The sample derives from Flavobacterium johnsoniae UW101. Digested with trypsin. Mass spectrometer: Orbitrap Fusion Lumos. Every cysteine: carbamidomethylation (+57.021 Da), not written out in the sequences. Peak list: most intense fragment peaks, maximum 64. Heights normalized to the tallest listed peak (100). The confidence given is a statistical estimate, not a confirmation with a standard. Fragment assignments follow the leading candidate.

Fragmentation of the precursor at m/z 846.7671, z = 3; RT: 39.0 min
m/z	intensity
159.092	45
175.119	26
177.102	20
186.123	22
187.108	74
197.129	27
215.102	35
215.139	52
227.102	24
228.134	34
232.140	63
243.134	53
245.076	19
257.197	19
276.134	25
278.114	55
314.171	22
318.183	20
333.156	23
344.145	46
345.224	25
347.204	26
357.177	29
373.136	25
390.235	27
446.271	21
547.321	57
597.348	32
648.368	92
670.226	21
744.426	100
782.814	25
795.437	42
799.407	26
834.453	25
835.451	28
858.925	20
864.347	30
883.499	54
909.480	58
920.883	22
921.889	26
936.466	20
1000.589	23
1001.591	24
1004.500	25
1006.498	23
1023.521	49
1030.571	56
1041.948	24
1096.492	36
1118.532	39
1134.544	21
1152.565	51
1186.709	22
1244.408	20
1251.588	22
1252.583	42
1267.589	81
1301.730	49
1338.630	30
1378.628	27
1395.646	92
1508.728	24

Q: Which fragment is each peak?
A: 175.12 = y1 | 232.14 = y2 | 345.22 = y3 | 446.27 = y4 | 547.32 = y5 | 648.37 = y6 | 795.44 = y7 | 909.48 = y8 | 1023.52 = y9 | 1152.57 = y10 | 1267.59 = y11 | 1338.63 = y12 | 1395.65 = y13 | 1508.73 = y14 | 883.50 = b8 | 1030.57 = b9 | 1006.50 = y9-17 | 1134.54 = y10-18 | 1378.63 = y13-17 | 318.18 = internal GFL | 333.16 = internal QGF | 357.18 = internal LGAD | 373.14 = internal GADE

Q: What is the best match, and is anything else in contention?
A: KQLNITQGFLGADENNFTTTLGR
Match confidence: 99%